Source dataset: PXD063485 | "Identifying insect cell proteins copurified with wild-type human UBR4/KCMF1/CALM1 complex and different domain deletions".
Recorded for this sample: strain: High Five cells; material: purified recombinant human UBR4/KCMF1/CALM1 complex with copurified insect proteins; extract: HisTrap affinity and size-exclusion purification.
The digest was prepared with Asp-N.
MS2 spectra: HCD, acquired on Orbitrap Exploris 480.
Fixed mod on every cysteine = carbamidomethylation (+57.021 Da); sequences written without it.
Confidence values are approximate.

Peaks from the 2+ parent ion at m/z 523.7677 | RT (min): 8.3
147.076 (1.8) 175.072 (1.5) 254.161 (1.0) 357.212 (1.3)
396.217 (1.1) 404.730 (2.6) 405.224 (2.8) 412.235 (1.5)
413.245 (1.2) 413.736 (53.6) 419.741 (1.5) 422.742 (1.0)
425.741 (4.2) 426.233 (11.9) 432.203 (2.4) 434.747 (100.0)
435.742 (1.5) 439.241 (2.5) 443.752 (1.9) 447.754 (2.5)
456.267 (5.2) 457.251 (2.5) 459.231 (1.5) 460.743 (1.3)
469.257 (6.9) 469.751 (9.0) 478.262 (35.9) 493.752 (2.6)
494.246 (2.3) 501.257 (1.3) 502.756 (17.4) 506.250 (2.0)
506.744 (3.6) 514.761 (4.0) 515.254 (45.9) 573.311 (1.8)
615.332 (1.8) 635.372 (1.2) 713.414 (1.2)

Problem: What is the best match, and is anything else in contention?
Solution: SSGARRPRC (0.85)

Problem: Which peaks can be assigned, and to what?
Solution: b8²⁺ = 434.75, parent-NH3²⁺ = 515.25, b8-NH3²⁺ = 426.23, b8-H2O²⁺ = 425.74, parent-H2O²⁺ = 514.76, y3 = 432.20, a2 = 147.08, b6 = 615.33, b2 = 175.07, b5 = 459.23, int(RP) = 254.16

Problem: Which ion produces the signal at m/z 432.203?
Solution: m/z 432.203 is labelled y3, which refers to the last 3 residues (PRC), charge 1+.

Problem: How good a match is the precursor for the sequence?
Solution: The error is +0.9 ppm, given a calculated m/z of 523.7672.

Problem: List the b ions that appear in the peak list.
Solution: b2, b5, b6 and b8.

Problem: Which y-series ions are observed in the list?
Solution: y3.